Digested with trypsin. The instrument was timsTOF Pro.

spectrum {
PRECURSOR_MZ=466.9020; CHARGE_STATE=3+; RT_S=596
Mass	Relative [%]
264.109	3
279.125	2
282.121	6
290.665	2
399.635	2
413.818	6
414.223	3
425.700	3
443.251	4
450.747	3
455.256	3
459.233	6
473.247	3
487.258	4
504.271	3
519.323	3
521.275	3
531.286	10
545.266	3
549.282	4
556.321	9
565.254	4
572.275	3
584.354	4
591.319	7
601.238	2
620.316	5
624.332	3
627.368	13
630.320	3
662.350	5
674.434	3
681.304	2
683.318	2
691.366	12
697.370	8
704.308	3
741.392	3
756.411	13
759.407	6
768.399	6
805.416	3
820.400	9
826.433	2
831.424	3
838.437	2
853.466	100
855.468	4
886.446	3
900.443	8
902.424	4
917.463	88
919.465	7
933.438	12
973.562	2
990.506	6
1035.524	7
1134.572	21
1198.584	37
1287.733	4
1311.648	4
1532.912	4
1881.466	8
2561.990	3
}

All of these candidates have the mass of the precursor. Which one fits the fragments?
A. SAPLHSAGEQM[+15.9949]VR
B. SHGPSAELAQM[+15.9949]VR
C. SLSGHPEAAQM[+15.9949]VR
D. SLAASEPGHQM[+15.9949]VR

Chosen: C (SLSGHPEAAQM[+15.9949]VR).

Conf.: very strong, 99%
Marked peaks:
264.109  int SGH-H2O
282.121  int SGH
425.700  b9^2
459.233  y8^2
549.282  y4
556.321  y5-CH4SO
620.316  y5
691.366  y6
820.400  y7
917.463  y8
1134.572  y11-CH4SO
1198.584  y11
1311.648  y12